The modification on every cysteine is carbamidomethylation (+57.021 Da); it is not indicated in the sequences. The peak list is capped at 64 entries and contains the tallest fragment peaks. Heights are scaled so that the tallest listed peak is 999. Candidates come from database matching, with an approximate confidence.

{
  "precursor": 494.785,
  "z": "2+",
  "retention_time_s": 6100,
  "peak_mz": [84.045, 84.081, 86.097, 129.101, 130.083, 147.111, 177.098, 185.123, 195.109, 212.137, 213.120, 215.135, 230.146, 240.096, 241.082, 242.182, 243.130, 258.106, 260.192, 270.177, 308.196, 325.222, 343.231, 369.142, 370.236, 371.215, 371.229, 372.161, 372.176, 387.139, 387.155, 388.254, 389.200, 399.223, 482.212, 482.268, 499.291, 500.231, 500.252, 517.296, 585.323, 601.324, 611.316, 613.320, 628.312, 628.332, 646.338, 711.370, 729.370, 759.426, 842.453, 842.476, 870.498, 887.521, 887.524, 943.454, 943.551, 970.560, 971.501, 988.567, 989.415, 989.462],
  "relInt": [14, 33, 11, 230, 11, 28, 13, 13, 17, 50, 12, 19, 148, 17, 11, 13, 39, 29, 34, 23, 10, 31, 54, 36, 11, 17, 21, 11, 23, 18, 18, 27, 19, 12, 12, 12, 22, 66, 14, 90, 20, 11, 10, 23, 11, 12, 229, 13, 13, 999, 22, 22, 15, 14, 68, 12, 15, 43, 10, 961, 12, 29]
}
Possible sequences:
1) TKLEEQLK: very strong, 99%
Mods: none
Monoisotopic mass: 987.5601 Da
Matched intensity: 86%
Order not fixed by the main ion series: none
Marked peaks:
  84.045 Imm-E-H2O
  84.081 Imm-K-NH3
  86.097 Imm-L/I
  129.101 y(1)-H2O
  130.083 y(1)-NH3
  147.111 y(1)
  212.137 b(2)-H2O
  213.120 b(2)-NH3
  230.146 b(2)
  240.096 internal EQ-H2O
  243.130 internal LE
  258.106 internal EQ
  260.192 y(2)
  325.222 b(3)-H2O
  343.231 b(3)
  371.215 y(6)-H2O^2+
  371.229 y(3)-NH3
  372.176 internal LEE
  388.254 y(3)
  499.291 y(4)-H2O
  500.231 internal LEEQ
  517.296 y(4)
  601.324 b(5)
  628.332 y(5)-H2O
  646.338 y(5)
  711.370 b(6)-H2O
  729.370 b(6)
  759.426 y(6)
  842.453 b(7)
  870.498 y(7)-NH3
  887.521 y(7)
  988.567 parent

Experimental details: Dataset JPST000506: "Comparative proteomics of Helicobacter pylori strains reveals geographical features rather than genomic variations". Sample conditions: organism: Helicobacter pylori. Digested with trypsin.